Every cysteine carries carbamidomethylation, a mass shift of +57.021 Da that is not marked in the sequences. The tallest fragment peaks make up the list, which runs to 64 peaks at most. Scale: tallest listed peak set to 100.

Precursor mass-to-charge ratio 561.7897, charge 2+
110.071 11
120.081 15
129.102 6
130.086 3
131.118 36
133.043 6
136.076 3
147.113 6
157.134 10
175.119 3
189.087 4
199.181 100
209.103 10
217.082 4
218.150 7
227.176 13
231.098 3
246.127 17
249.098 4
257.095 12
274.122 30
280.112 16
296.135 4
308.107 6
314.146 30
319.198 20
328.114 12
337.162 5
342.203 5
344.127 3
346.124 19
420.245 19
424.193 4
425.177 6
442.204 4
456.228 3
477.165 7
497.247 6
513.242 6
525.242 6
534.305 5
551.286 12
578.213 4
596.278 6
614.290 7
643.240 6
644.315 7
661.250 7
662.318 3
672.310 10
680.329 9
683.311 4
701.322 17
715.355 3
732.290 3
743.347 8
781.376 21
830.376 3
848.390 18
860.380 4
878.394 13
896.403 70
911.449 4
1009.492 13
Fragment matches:
* 147.113 = y1 +K
* 218.150 = y2 +A
* 319.198 = y3 +T
* 420.245 = y4 +T
* 551.286 = y5 +M
* 680.329 = y6 +E
* 781.376 = y7 +T
* 896.403 = y8 +D
* 1009.492 = y9 +I
* 227.176 = b2 +LI
* 342.203 = b3 +D
* 129.102 = y1-18
* 130.086 = y1-17
* 662.318 = y6-18
* 878.394 = y8-18
* 199.181 = a2
* 189.087 = internal DT-28
* 217.082 = internal DT
* 231.098 = internal TE
* 328.114 = internal DTE-18
* 346.124 = internal DTE
* 477.165 = internal DTEM
Leading candidate: LIDTEMTTAK
Estimated confidence: 99%
Modified residues: none
Explained intensity: 50%
Backbone bonds with an ion: 9 of 9
Protein match: PIH1 domain-containing protein 2 (PIH1D2, Q8WWB5)
Taxon: Homo sapiens
Precursor neutral mass: 1121.565 Da
Residues whose order the peaks leave open: none

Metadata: Material from Homo sapiens was analysed. Conditions of this sample: clinical group: histologically normal; time: adult; material: testis; extract: basic reversed-phase peptide fractionation; method: basic reversed-phase fractionation, LTQ Orbitrap Elite; fraction: 07. The digest was prepared with trypsin. The data were collected using HCD fragmentation.